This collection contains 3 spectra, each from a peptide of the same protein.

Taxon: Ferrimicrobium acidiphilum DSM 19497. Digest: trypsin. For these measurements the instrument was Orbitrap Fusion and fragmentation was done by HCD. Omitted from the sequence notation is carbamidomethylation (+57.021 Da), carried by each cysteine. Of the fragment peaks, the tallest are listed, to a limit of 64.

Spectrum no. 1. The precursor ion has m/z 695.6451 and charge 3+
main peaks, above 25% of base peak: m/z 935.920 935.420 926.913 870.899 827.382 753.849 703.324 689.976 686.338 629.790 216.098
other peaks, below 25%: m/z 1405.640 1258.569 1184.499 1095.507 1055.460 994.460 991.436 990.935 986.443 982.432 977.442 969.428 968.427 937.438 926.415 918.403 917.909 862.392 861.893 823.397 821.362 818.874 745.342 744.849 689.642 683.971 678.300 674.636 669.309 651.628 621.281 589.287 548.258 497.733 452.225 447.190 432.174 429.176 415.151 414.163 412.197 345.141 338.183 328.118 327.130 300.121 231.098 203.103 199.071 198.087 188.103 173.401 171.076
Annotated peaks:
y_2 +YR 338.183
y_3 +N 452.225
y_4 +H 589.287
y_5 +P 686.338
y_6 +H 823.397
y_6++ 412.197
y_7 +N 937.438
y_8 +G 994.460
y_8++ 497.733
y_9 +T 1095.507
y_9++ 548.258
y_10 +Y 1258.569
y_10++ 629.790
y_11 +F 1405.640
y_11++ 703.324
y_12++ +T 753.849
y_13++ +F 827.382
y_14++ +S 870.899
y_15++ +E 935.420
b_2 +NT 216.098
b_3 +E 345.141
b_4 +S 432.174
y_5-NH3 669.309
y_8-NH3 977.442
y_10-NH3++ 621.281
y_12-H2O++ 744.849
y_12-NH3++ 745.342
y_13-NH3++ 818.874
y_14-H2O++ 861.893
y_14-NH3++ 862.392
y_15-H2O++ 926.415
y_15-NH3++ 926.913
b_2-H2O 198.087
b_2-NH3 199.071
b_3-H2O 327.130
b_3-NH3 328.118
b_4-H2O 414.163
b_4-NH3 415.151
a_2 188.103
precursor-H2O+++ 689.642
precursor-NH3+++ 689.976
int(TE-CO) 203.103
int(TE) 231.098
y_15++ M+1 935.920
ID: NTESFTFYTGNHPHNYR
Estimated confidence: very strong, 99%

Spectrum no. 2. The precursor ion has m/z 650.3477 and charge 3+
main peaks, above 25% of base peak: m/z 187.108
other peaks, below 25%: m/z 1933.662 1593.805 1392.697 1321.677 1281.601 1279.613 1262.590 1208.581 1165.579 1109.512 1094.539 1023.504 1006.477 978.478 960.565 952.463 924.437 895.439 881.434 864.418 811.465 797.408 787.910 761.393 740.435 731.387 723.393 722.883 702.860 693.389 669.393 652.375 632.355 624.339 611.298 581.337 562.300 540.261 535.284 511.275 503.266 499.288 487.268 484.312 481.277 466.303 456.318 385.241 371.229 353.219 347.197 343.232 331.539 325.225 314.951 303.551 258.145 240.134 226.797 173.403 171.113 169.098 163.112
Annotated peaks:
y_2 +PA 187.108
y_8 797.408
b_2 +AV 171.113
b_3 +S 258.145
b_4 +L 371.229
b_5 +L 484.312
b_7 +NA 669.393
b_8 +A 740.435
b_9 +A 811.465
b_16++ 731.387
y_2-H2O 169.098
b_3-H2O 240.134
b_4-H2O 353.219
b_5-H2O 466.303
b_6-NH3 581.337
b_7-NH3 652.375
b_16-NH3++ 722.883
b_17-H2O++ 787.910
a_4 343.232
a_5 456.318
ID: AVSLLNAAAGNGIAHTMVAPA
Estimated confidence: very strong, 99%

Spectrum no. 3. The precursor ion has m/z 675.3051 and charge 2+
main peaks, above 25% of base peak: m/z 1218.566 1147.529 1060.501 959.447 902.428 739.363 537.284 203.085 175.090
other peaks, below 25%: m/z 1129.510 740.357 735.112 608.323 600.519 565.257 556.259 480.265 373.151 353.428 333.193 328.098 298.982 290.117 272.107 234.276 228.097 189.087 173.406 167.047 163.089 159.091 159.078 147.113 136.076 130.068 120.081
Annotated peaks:
y_1 +K 147.113
y_2 +W 333.193
y_3 +F 480.265
y_4 +G 537.284
y_5 +A 608.323
y_6 +M 739.363
y_7 +Y 902.428
y_8 +G 959.447
y_9 +T 1060.501
y_10 +S 1147.529
y_11 +A 1218.566
b_2 +MA 203.085
b_3 +S 290.117
y_10-H2O 1129.510
y_10-H2O++ 565.257
b_3-H2O 272.107
b_4-H2O 373.151
a_2 175.090
int(AS) 159.078
int(ST) 189.087
F immonium 120.081
Y immonium 136.076
W immonium 159.091
ID: MASTGYMAGFWK
Estimated confidence: very strong, 99%

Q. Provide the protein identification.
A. Uncharacterized protein (FEAC_24950, A0A0D8FU75).

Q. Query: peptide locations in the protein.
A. AVSLLNAAAGNGIAHTMVAPA (127-147), NTESFTFYTGNHPHNYR (177-193), MASTGYMAGFWK (212-223).

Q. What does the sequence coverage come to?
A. Covered residues: 50/226 (22%).